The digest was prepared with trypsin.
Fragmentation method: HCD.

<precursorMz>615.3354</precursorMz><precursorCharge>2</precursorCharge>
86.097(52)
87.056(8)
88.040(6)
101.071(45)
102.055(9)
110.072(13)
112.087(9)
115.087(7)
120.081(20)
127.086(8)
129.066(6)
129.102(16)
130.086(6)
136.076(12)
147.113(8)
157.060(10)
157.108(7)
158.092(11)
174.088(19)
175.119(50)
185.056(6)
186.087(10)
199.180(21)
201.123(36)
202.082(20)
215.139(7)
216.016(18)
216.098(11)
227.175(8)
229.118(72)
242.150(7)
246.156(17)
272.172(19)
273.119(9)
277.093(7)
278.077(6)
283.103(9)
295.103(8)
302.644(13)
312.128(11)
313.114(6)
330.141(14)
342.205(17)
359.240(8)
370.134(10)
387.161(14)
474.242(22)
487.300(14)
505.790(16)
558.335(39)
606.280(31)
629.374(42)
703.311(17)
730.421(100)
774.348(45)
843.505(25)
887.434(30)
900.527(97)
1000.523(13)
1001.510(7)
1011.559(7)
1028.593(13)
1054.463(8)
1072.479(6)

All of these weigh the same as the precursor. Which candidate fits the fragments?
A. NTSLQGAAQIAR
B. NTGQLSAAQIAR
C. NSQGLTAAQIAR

Answer: C
Number of matched b and y ions: 7 for A, 8 for B and 13 for C.

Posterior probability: 0.99
Assigned peaks: 86.10 [imm(L/I)] | 87.06 [a1] | 101.07 [imm(Q)] | 112.09 [imm(R-NH3)] | 157.11 [y1-H2O] | 158.09 [y1-NH3] | 174.09 [a2] | 175.12 [y1] | 185.06 [b2-NH3] | 186.09 [int QG] | 202.08 [b2] | 215.14 [int LT] | 216.10 [int SQ] | 242.15 [int QI] | 246.16 [y2] | 273.12 [int SQG] | 312.13 [b3-H2O] | 313.11 [b3-NH3] | 330.14 [b3] | 359.24 [y3] | 370.13 [b4-NH3] | 387.16 [b4] | 487.30 [y4] | 505.79 [y10-H2O++] | 558.34 [y5] | 629.37 [y6] | 730.42 [y7] | 843.51 [y8] | 900.53 [y9] | 1011.56 [y10-NH3] | 1028.59 [y10]
Likely interfering peptide: VEIIANDQGNR (2+, m/z 614.82): 229.12 [b2] | 342.21 [b3] | 474.24 [y4] | 703.31 [y6] | 774.35 [y7] | 887.43 [y8] | 1000.52 [y9]